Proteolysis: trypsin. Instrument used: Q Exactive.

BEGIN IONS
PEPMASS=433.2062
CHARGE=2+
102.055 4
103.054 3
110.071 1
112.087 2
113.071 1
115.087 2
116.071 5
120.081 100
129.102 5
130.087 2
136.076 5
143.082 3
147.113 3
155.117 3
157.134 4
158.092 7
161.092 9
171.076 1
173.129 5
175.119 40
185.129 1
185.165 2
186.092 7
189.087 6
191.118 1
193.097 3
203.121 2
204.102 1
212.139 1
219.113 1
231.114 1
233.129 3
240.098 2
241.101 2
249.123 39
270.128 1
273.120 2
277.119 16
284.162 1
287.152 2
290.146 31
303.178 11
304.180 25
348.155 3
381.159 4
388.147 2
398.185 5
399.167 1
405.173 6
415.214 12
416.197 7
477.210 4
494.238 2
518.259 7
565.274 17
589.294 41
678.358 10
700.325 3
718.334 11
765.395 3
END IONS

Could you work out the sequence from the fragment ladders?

For precursor m/z 433.2062 and charge 2+: neutral mass 864.398 Da.

The y ions, taken from the C-terminus, build up from water plus a proton (19.018):
y1 175.119: +156.101 = R
y2 290.146: +115.027 = D
y3 405.173: +115.027 = D
y4 518.259: +113.086 = L/I
y5 589.294: +71.035 = A
y6 718.334: +129.040 = E
Last y ion to whole peptide (MH+): 147.07 = F

Reading the b ions from the N-terminus, with a proton (1.007) as the start:
b2 277.119: +276.112 = a gap that fits E + F (order open)
b3 348.155: +71.036 = A

The peptide that matches is FEALDDR, with a calculated mass of 864.398 Da. Telling L from I takes more than these masses.

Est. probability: 99%
Assigned peaks:
175.12,y1
290.15,y2
405.17,y3
518.26,y4
589.29,y5
718.33,y6
277.12,b2
348.16,b3
158.09,y1-NH3
273.12,y2-NH3
388.15,y3-NH3
700.33,y6-H2O
249.12,a2
157.13,int AL-CO
185.13,int AL
102.06,imm E
112.09,imm R-NH3
120.08,imm F